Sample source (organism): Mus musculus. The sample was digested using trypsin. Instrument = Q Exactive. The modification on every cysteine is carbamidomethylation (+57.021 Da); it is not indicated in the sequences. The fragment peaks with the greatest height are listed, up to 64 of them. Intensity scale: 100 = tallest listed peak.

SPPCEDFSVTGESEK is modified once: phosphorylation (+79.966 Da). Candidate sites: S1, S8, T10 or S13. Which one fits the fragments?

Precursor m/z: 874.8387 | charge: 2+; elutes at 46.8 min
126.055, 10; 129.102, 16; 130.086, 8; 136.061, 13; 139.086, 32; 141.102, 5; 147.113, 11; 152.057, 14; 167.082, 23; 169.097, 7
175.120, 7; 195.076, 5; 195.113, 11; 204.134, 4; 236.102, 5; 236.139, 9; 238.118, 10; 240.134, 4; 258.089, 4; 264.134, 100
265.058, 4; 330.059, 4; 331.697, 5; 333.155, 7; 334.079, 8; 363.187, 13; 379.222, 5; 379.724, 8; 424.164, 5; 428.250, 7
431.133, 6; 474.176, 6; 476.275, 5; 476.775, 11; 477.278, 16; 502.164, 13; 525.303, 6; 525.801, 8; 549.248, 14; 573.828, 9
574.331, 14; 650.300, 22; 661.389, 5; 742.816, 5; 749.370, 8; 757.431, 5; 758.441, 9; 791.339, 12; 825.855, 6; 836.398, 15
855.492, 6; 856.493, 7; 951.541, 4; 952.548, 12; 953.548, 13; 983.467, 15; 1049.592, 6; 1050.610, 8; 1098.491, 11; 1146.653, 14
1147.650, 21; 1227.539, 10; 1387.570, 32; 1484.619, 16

The site turns out to be S1: S(ph)PPCEDFSVTGESEK. y8 at 836.398, y12 at 1387.570 and y13 at 1484.619: consistent with S1, not with S8. S1, not T10, is consistent with y6 at 650.300, y12 at 1387.570 and y13 at 1484.619. Supporting ion data: y6 at 650.300, y12 at 1387.570 and y13 at 1484.619. Fit: S1, not S13.

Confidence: firm, 99%
Labelled peaks: 129.102 is y1-H2O, 130.086 is y1-NH3, 147.113 is y1, 167.082 is b2-H3PO4, 195.113 is int. PP, 258.089 is int. PC, 264.134 is b3-H3PO4, 265.058 is b2, 363.187 is y3, 424.164 is b4-H3PO4, 549.248 is y5, 650.300 is y6, 742.816 is y13++, 749.370 is y7, 791.339 is y14++, 825.855 is p-H3PO4++, 836.398 is y8, 983.467 is y9, 1098.491 is y10, 1227.539 is y11, 1387.570 is y12, 1484.619 is y13